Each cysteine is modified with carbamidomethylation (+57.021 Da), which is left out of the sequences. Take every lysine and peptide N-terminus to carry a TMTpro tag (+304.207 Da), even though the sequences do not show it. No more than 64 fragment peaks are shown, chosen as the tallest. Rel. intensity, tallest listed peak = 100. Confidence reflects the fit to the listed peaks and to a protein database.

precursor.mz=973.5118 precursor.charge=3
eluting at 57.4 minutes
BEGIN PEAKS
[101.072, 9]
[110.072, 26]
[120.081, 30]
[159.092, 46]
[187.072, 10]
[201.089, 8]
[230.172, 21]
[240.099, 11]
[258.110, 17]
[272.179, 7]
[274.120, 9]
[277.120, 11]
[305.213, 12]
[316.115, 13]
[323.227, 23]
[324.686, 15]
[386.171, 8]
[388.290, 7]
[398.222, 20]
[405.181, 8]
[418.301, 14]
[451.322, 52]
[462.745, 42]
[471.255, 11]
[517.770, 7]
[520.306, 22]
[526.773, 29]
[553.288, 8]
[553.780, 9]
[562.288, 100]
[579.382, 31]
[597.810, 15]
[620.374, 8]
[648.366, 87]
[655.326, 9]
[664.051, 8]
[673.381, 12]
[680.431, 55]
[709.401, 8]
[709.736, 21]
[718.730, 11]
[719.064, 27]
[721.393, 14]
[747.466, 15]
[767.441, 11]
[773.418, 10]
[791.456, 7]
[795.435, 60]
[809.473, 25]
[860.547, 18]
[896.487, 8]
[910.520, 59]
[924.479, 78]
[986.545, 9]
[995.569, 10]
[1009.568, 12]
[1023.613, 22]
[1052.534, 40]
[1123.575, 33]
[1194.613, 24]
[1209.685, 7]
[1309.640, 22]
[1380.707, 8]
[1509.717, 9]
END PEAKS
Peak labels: 101.072 (Q immonium), 120.081 (F immonium), 159.092 (W immonium), 187.072 (int. AD), 201.089 (int. AE), 240.099 (int. EQ-H2O), 258.110 (int. EQ), 274.120 (int. SW), 277.120 (int. FE), 305.213 (intact tag), 316.115 (int. DAE), 386.171 (int. QAAD), 405.181 (int. QFE), 451.322 (y1), 520.306 (b2), 579.382 (y2), 620.374 (a3), 648.366 (b3), 680.431 (y3), 767.441 (a4), 791.456 (y4-H2O), 795.435 (b4), 809.473 (y4), 896.487 (a5), 910.520 (y5), 924.479 (b5), 1023.613 (y6), 1052.534 (b6), 1123.575 (b7), 1194.613 (b8), 1209.685 (y7), 1309.640 (b9), 1509.717 (b11)
Candidates:
  SQQFEQAADAELSWITETQK (almost certain)
Mods: only the fixed ones; Chemical formula: C116[13C]14H202N28[15N]4O43; Calculated monoisotopic mass: 2917.4955 Da; Mass error: +6.2 ppm; Share of listed intensity explained: 61%; Bond coverage: 16 of 19; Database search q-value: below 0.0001; Protein: Dystonin (Dst, Q91ZU6); Position in protein: 5652-5671; Organism: Mus musculus; Residues whose order the peaks leave open: S1-Q2, A10-E11, L12-S13

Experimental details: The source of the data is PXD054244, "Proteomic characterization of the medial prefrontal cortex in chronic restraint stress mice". Origin (species): Mus musculus. Sample conditions: material: medial prefrontal cortex. Digestion protease: trypsin. The instrument was Orbitrap Fusion Lumos.